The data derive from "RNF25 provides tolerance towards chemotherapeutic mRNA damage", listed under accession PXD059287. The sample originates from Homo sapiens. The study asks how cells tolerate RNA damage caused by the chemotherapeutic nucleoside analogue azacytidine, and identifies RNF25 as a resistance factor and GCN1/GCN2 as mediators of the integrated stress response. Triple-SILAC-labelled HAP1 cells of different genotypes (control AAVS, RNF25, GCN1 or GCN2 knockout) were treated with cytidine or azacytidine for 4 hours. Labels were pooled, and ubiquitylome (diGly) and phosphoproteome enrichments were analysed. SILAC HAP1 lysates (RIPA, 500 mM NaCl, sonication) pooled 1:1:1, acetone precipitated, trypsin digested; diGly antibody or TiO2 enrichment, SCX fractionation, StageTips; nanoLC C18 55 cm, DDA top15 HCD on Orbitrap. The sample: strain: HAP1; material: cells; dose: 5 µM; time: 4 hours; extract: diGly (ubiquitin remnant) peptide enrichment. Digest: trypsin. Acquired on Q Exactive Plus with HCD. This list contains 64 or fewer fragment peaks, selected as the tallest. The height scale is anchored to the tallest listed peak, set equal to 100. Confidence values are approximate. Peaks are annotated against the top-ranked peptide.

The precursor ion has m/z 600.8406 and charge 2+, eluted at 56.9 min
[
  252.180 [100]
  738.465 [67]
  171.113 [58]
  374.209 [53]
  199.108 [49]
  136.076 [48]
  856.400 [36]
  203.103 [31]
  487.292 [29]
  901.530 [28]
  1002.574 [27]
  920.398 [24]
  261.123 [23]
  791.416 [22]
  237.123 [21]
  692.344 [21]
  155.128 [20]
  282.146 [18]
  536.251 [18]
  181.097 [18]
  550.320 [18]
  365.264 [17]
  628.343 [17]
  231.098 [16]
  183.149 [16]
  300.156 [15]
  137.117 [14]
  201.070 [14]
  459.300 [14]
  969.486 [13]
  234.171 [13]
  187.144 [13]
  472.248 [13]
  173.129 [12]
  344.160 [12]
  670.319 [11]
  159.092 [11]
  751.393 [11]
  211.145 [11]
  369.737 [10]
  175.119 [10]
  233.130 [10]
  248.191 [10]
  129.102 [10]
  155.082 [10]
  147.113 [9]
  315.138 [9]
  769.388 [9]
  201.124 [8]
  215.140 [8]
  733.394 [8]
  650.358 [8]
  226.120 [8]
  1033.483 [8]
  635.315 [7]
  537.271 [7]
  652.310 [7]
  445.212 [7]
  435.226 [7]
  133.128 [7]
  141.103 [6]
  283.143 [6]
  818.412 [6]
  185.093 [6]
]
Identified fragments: y1 at 155.128, y2 at 252.180, y3 at 365.264, y6 at 738.465, y6++ at 369.737, y7 at 901.530, y8 at 1002.574, y9++ at 550.320, b2 at 199.108, b3 at 300.156, y1-H2O at 137.117, y2-H2O at 234.171, b2-H2O at 181.097, b3-H2O at 282.146, b4-H2O at 445.212, b7-H2O at 818.412, a2 at 171.113, internal LP-CO at 183.149, internal LP at 211.145, internal YP-CO at 233.130, internal YP at 261.123, internal PYL at 374.209, internal PYLL at 487.292, internal YPYL at 537.271, Imm-Y at 136.076
Rank 1: TPTYPYLLPK[Label:13C(6)15N(2)] 99%
Mods: a heavy SILAC label on K10 | Elemental formula: C53[13C]6H89N9[15N]2O15 | Share of listed intensity explained: 58% | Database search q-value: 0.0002 | From protein: Phospholipase D2 (PLD2, O14939) | Residues: 575-584 | Stretches of unproven order: P5-L7